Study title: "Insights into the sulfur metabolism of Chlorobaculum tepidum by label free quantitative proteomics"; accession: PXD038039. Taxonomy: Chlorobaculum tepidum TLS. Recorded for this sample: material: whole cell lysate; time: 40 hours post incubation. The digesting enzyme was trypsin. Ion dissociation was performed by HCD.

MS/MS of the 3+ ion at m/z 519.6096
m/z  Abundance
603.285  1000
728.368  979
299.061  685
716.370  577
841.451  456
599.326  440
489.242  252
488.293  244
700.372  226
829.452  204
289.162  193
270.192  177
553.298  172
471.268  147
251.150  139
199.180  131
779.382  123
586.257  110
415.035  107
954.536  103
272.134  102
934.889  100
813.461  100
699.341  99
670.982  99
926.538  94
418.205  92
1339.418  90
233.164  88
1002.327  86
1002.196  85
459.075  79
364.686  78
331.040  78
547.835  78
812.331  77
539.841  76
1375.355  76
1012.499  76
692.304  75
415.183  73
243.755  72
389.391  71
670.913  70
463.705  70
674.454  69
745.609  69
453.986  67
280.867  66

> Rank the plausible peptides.
RISNQELLNAENR
Match confidence: almost certain

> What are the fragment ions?
289.162 (y_2), 418.205 (y_3), 489.242 (y_4), 603.285 (y_5), 716.370 (y_6), 829.452 (y_7), 270.192 (b_2), 471.268 (b_4), 599.326 (b_5), 728.368 (b_6), 364.686 (b_6^2), 841.451 (b_7), 954.536 (b_8), 272.134 (y_2-NH3), 586.257 (y_5-NH3), 699.341 (y_6-NH3), 700.372 (a_6), 813.461 (a_7), 926.538 (a_8)

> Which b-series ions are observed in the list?
b2, b4, b5, b6, b7 and b8.

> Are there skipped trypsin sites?
Missed sites: 1, after R1.

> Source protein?
Outer membrane protein assembly factor BamA (CT0266, Q8KFQ6), residues 161 to 173.

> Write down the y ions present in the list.
y2, y3, y4, y5, y6 and y7.